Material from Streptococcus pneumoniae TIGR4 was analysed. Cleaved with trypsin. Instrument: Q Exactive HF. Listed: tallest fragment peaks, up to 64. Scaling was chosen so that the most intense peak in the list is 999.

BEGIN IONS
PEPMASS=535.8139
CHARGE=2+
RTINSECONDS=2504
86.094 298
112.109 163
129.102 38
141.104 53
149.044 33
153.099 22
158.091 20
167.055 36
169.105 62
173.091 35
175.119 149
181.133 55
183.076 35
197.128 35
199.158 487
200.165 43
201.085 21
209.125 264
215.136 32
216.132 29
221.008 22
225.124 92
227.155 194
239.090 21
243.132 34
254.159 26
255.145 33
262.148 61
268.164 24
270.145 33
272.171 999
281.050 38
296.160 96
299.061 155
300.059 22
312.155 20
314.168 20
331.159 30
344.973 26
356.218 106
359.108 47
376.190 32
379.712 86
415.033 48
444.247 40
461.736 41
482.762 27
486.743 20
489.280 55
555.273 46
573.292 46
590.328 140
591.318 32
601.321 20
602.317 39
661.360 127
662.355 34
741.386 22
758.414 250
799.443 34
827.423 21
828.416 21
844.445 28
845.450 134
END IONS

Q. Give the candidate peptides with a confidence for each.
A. LIEISKDPR 0.95

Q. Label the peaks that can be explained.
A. imm L/I at 86.094, y1-NH3 at 158.091, y1 at 175.119, y2-H2O at 254.159, y2-NH3 at 255.145, y2 at 272.171, SKD internal at 331.159, b3 at 356.218, y5 at 602.317, b7 at 799.443, y7-NH3 at 827.423, y7 at 844.445

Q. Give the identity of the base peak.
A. m/z 272.171: y2, the last 2 residues (PR), charge 1+.